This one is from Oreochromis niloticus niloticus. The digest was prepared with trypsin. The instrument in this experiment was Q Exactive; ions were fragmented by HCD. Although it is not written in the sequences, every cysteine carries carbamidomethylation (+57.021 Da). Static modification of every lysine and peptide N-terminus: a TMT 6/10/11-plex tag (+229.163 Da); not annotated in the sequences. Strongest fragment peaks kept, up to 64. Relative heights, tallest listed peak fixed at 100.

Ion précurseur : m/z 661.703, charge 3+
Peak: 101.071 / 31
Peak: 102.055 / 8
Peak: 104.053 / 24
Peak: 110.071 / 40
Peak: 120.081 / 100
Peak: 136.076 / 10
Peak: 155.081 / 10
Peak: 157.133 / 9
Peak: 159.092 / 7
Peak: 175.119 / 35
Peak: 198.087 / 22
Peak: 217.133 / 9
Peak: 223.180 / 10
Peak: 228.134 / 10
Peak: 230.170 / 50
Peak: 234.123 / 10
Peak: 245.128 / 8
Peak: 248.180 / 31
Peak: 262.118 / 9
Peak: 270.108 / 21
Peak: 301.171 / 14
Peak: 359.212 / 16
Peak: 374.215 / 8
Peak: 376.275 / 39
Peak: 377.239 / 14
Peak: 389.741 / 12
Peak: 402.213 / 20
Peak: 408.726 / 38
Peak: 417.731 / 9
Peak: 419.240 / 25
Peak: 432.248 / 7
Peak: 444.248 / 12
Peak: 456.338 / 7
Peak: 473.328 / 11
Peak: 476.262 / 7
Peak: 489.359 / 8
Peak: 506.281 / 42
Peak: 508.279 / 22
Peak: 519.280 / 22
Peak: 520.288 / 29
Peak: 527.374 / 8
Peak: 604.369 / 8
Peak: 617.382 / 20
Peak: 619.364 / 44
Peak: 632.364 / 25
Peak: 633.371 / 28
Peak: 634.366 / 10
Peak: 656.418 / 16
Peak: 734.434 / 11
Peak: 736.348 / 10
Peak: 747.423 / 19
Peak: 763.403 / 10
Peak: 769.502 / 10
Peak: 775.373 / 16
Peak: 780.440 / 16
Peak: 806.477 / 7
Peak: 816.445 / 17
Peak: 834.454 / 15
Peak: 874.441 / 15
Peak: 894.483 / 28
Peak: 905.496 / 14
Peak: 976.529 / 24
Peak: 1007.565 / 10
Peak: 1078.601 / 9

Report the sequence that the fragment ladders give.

With a charge of 3+, the precursor at m/z 661.703 amounts to 1982.087 Da as a neutral molecule.

The y series is read from the C-terminus and starts from water plus a proton (19.018):
y1 175.119: +156.101 = R
y3 419.240: +244.121 = a gap that could be F + P, or L/I + M
y4 520.288: +101.048 = T
y5 633.371: +113.083 = L/I
y6 780.440: +147.069 = F
y7 894.483: +114.043 = N
y8 1007.565: +113.082 = L/I
y9 1078.601: +71.036 = A
Remainder from the last y ion to MH+: 904.49 = an open gap

b-ion ladder, read starting at the N-terminus, from a single proton (1.007):
b1 359.212: +358.205 = E with the terminal +229.16
b2 506.281: +147.069 = F
b3 619.364: +113.083 = L/I
b4 747.423: +128.059 = Q
b5 834.454: +87.031 = S
b6 905.496: +71.042 = A
b7 976.529: +71.033 = A

So far the sequence reads EFLQSAALNFLT[244.121]R, with masses in place of the unread parts. Read L as L or I.

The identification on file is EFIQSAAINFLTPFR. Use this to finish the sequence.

244.121 = PF (calculated 244.121)
The peptide's calculated mass is 1982.083 Da.

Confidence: 99%
Assignments: 101.071 is immonium Q; 102.055 is immonium E; 120.081 is immonium F; 175.119 is y1; 217.133 is internal-PF-CO; 228.134 is internal-IN; 230.170 is whole tag; 234.123 is internal-NF-CO; 245.128 is internal-PF; 262.118 is internal-NF; 359.212 is b1; 402.213 is y3-NH3; 419.240 is y3; 506.281 is b2; 520.288 is y4; 619.364 is b3; 633.371 is y5; 747.423 is b4; 780.440 is y6; 816.445 is b5-H2O; 834.454 is b5; 894.483 is y7; 905.496 is b6; 976.529 is b7; 1007.565 is y8; 1078.601 is y9